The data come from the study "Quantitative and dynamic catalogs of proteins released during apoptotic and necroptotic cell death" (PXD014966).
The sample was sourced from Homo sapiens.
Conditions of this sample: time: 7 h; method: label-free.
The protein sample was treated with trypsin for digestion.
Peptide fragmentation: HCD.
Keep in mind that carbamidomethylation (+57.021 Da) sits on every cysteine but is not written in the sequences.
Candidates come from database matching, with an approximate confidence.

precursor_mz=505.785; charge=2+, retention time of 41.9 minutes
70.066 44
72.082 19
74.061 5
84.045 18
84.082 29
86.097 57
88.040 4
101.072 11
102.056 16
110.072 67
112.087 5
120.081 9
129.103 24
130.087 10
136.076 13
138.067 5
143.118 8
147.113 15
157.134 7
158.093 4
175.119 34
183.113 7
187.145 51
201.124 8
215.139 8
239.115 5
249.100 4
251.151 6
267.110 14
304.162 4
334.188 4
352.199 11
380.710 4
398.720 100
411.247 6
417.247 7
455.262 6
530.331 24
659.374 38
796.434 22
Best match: TLHELLER
Probability: 99%
PTMs: none | Chemical formula: C44H75N13O14 | Calculated monoisotopic mass: 1009.5556 Da | Intensity explained: 70% | Residues whose order the peaks leave open: none
Assigned peaks:
398.720	y6^2
110.072	immonium H
86.097	immonium L/I
187.145	a2
659.374	y5
175.119	y1
530.331	y4
796.434	y6
84.045	immonium E-H2O
102.056	immonium E
267.110	internal HE
352.199	b3
215.139	b2
417.247	y3
455.262	y7^2
251.151	internal LH
239.115	internal HE-CO
112.087	immonium R-NH3
74.061	a1
304.162	y2
249.100	internal HE-H2O
334.188	b3-H2O
158.093	y1-NH3